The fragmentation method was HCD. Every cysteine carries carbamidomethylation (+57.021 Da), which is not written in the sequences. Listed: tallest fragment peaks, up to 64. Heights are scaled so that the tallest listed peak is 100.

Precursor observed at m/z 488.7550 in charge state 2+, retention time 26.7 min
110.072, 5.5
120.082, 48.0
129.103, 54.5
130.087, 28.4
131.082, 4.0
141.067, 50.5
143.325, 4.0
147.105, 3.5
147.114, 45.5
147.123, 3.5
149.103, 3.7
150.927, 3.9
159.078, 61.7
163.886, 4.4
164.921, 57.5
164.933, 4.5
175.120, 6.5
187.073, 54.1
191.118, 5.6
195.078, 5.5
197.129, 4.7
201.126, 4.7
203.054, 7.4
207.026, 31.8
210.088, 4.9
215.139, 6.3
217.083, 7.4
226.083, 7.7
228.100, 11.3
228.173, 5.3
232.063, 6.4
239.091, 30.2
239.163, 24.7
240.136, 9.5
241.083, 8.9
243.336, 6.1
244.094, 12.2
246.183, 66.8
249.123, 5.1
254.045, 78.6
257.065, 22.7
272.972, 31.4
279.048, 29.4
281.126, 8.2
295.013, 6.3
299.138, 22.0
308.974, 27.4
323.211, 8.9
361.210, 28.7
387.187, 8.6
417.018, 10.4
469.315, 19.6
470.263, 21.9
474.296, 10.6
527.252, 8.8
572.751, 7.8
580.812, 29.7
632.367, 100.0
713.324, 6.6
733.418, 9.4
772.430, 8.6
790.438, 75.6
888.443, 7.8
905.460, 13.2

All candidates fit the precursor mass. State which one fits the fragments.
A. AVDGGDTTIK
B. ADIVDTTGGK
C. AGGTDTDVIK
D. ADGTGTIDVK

D, namely ADGTGTIDVK.

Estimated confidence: 99%
Fragment annotation:
  129.103 y1-H2O
  130.087 y1-NH3
  147.114 y1
  159.078 a2
  187.073 b2
  197.129 internal TI-H2O
  215.139 internal TI
  226.083 b3-H2O
  228.173 y2-H2O
  244.094 b3
  246.183 y2
  361.210 y3
  387.187 internal GTID
  474.296 y4
  632.367 y6
  713.324 b8-H2O
  733.418 y7
  772.430 y8-H2O
  790.438 y8
  888.443 y9-NH3
  905.460 y9